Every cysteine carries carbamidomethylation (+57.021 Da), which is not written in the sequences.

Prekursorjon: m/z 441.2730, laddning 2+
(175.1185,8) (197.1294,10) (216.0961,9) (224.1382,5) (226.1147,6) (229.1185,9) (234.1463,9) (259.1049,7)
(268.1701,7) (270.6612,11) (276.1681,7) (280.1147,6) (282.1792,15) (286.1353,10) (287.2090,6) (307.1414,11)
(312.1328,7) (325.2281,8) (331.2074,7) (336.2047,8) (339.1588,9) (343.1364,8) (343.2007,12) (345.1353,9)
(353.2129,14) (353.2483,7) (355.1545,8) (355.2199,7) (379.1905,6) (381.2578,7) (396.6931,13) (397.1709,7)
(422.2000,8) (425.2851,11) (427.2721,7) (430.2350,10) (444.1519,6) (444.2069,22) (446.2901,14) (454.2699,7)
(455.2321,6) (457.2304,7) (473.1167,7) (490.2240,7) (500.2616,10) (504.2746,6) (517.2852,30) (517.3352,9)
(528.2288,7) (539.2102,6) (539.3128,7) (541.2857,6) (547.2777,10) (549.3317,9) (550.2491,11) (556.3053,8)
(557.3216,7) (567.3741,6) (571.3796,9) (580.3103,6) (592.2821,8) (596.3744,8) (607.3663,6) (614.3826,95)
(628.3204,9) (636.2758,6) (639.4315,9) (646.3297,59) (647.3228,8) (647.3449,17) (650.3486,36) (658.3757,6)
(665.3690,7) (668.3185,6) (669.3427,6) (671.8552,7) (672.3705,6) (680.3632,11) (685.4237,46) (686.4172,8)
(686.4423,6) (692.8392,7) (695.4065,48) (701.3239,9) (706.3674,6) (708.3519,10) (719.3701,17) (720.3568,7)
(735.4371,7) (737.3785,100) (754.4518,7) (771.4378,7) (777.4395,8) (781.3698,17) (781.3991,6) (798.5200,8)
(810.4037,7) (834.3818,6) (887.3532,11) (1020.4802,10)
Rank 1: T[Dehydrated]IAPALVSK 90%
Formula: C41H72N10O11
Calculated monoisotopic mass: 880.5382 Da
Matched intensity: 19%
Bonds covered: 8 of 8
Protein's organism: Homo sapiens
Measured neutral mass: 880.531 Da
Order not fixed by the main ion series: none
Annotation:
197.13,b(2)
234.15,y(2)
268.17,b(3)
446.29,y(4)
517.34,y(5)
549.33,b(6)
596.37,y(6)-H2O
614.38,y(6)
685.42,y(7)
735.44,b(8)
798.52,y(8)

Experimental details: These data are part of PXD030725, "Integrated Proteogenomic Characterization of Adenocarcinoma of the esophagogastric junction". Organism(s): Homo sapiens. Recorded for this sample: material: esophagogastric junction tissue. Proteins were subjected to digestion with trypsin. The peptides were measured on autoflex.